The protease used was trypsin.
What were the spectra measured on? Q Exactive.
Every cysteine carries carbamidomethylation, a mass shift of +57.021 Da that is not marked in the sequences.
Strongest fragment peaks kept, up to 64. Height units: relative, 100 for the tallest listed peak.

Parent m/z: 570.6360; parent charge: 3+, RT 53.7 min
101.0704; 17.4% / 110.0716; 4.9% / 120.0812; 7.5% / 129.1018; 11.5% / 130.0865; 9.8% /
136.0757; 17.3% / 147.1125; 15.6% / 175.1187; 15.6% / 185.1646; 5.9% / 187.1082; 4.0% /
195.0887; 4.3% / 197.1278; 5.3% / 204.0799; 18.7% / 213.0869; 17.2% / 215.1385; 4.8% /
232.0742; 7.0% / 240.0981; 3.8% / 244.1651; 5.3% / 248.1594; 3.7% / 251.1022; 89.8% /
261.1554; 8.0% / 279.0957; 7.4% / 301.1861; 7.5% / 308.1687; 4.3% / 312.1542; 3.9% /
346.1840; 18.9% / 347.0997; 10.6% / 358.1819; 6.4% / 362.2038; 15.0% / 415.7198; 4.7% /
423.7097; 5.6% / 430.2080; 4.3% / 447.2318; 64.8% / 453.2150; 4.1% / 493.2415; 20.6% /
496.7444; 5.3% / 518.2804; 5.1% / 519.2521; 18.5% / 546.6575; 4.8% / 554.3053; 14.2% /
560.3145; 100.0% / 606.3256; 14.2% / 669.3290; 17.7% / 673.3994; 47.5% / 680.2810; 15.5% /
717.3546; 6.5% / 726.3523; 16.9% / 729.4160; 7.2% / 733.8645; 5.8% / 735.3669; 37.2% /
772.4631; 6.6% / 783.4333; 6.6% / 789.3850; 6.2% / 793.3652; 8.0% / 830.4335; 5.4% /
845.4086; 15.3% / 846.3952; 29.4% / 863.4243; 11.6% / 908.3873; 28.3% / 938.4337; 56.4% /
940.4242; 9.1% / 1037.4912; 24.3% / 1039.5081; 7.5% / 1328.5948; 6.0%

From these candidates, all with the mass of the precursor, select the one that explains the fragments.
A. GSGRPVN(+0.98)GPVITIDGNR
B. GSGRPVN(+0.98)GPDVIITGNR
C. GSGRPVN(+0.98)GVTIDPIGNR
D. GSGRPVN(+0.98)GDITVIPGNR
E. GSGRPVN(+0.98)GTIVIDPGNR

B
b and y ions with a match: 8 for A, 14 for B, 7 for C, 7 for D and 7 for E.

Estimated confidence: almost certain
Annotation: y1+ 175.1187, y3+ 346.1840, y4+ 447.2318, y5+ 560.3145, y6+ 673.3994, y7+ 772.4631, y15++ 783.4333, b4+ 358.1819, b6+ 554.3053, b7+ 669.3290, b8+ 726.3523, b10+ 938.4337, b11+ 1037.4912, b11++ 519.2521, y4-NH3+ 430.2080, int PV 197.1278, int PD 213.0869, int IT 215.1385, int PVN(+0.98) 312.1542